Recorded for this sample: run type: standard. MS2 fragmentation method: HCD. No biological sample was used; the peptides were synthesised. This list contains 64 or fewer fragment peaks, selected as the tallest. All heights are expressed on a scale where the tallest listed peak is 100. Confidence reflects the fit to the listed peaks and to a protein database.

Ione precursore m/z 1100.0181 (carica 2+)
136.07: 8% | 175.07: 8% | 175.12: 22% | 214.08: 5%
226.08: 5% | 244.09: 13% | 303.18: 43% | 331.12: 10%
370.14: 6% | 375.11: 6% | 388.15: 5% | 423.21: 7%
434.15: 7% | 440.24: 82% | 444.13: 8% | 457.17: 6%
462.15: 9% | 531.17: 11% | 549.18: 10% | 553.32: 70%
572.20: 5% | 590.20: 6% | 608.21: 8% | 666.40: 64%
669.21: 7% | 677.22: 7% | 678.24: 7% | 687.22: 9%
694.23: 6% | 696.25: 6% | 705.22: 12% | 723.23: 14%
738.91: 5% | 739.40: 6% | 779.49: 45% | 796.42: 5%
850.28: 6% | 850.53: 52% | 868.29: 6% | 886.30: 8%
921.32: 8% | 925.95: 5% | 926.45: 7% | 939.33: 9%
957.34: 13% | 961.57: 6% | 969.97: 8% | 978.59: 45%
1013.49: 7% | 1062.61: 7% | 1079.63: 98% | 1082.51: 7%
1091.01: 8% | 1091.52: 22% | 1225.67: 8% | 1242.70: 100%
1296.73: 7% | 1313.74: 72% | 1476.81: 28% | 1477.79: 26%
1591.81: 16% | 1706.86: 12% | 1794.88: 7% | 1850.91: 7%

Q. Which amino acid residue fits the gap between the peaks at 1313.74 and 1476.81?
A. Taking the difference yields 163.07, in agreement with tyrosine (Y), residue mass 163.06.

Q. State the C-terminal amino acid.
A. Arginine [R].

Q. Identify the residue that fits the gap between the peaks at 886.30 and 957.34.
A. A gap of 71.04 fits alanine (A), residue mass 71.04.

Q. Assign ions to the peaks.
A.
y1 175.12
y2 303.18
y3 440.24
y4 553.32
y5 666.40
y6 779.49
y7 850.53
y8 978.59
y9 1079.63
y10 1242.70
y11 1313.74
y12 1476.81
y12^2+ 738.91
y13 1591.81
y13^2+ 796.42
y14 1706.86
y16 1850.91
y16^2+ 925.95
b2 175.07
b7 608.21
b9 886.30
b10 957.34
y3-17 423.21
y8-17 961.57
y9-17 1062.61
y10-17 1225.67
b3-18 244.09
b4-18 331.12
b5-18 388.15
b7-18 590.20
b8-18 705.22
b9-18 868.29
b10-18 939.33
p-18^2+ 1091.01
p-17^2+ 1091.52
int. GSDD 375.11
immonium Y 136.07
y12^2+ isotope 739.40
y16^2+ isotope 926.45

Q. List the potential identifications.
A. SSSSGSDDYAYTQALLLHQR
Estimated probability: 99%

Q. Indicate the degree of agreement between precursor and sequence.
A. The calculated value is m/z 1100.0193, and the resulting error is -1.1 ppm.